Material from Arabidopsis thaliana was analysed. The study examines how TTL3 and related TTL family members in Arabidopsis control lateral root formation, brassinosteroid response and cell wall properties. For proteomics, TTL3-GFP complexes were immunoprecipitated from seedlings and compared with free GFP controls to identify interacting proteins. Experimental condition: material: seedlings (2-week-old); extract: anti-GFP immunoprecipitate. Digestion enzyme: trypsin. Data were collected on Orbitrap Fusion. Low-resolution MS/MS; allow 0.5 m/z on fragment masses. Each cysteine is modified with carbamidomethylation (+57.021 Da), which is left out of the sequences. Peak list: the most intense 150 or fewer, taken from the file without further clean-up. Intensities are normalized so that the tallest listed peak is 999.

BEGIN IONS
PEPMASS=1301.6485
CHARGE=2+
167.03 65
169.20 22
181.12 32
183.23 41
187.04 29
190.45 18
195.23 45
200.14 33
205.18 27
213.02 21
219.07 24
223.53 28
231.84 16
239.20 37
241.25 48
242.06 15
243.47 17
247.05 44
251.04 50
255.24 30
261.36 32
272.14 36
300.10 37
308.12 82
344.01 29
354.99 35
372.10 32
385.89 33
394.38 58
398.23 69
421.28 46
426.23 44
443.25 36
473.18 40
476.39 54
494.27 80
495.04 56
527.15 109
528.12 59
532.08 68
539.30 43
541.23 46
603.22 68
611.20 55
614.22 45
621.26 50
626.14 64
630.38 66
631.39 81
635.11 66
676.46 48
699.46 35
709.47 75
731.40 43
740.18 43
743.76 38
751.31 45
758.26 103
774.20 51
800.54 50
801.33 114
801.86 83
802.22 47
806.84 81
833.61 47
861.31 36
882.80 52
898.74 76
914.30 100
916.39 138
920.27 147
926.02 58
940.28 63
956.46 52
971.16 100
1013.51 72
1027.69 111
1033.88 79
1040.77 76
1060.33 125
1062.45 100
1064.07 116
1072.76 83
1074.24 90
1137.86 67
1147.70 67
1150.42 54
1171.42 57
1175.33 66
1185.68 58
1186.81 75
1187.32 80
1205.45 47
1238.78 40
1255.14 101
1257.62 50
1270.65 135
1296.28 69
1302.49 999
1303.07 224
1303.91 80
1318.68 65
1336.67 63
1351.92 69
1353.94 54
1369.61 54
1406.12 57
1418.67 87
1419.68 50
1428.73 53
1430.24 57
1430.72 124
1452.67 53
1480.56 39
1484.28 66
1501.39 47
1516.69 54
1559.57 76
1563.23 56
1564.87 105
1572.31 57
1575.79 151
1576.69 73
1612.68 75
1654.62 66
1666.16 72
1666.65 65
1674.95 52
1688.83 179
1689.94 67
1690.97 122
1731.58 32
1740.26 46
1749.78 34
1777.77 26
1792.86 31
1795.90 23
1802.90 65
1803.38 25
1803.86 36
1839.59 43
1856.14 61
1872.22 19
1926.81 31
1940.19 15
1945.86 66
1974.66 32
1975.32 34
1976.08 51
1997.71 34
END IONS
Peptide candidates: {"AQEMFGHLLFGADTNVIQPMNIR": "90%"}
Modified residues: none; Calculated mass: 2601.2832 Da; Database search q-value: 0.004
Assigned peaks: y5 = 630.38, y6 = 758.26, y10 = 1185.68, y13 = 1428.73, y14 = 1575.79, y15 = 1688.83, y20++ = 1137.86, b2 = 200.14, b7 = 801.33, b8 = 914.30, b2-NH3 = 183.23, b4-NH3 = 443.25, y14 iso1 = 1576.69, y15 iso1 = 1689.94